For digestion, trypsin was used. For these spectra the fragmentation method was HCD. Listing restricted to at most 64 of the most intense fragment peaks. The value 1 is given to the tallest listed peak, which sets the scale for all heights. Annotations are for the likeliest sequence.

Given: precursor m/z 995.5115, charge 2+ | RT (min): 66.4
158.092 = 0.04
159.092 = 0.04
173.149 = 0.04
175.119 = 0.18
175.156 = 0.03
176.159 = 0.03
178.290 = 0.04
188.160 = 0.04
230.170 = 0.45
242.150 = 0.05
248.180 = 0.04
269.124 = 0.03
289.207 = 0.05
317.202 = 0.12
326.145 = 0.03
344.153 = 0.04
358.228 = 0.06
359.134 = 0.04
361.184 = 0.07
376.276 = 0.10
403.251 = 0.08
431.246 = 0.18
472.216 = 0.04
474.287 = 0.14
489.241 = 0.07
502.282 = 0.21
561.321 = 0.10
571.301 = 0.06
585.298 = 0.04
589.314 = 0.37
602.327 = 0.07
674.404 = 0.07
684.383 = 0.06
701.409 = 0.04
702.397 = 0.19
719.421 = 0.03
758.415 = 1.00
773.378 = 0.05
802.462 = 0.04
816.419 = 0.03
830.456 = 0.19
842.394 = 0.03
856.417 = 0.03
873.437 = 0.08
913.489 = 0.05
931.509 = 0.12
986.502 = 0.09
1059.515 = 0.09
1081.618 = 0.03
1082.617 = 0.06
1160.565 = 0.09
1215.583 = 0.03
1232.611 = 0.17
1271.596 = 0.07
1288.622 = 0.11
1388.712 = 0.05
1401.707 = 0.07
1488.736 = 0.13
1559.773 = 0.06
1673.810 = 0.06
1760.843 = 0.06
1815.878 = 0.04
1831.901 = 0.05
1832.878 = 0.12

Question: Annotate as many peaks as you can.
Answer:
175.119 → y1 +R
361.184 → y3 +GE
489.241 → y4 +Q
602.327 → y5 +L
758.415 → y7 +GV
873.437 → y8 +D
1059.515 → y9 +W
1160.565 → y10 +T
1288.622 → y11 +Q
1401.707 → y12 +I
1488.736 → y13 +S
1559.773 → y14 +A
1673.810 → y15 +N
317.202 → b1 +[+229.1629]-S
431.246 → b2 +N
502.282 → b3 +A
589.314 → b4 +S
702.397 → b5 +I
830.456 → b6 +Q
931.509 → b7 +T
1232.611 → b9 +WD
1388.712 → b11 +GV
1815.878 → b15
158.092 → y1-NH3
344.153 → y3-NH3
472.216 → y4-NH3
585.298 → y5-NH3
856.417 → y8-NH3
1271.596 → y11-NH3
571.301 → b4-H2O
684.383 → b5-H2O
913.489 → b7-H2O
1215.583 → b9-NH3
289.207 → a1
403.251 → a2
474.287 → a3
561.321 → a4
674.404 → a5
802.462 → a6
986.502 → prec-H2O 2+
242.150 → internal-IQ
359.134 → internal-WDG
159.092 → W immonium
230.170 → whole tag

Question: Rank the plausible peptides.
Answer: {"[+229.1629]-SNASIQTWDGVLQGER": 0.99}

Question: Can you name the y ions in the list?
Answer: y1, y3, y4, y5, y7, y8, y9, y10, y11, y12, y13, y14 and y15.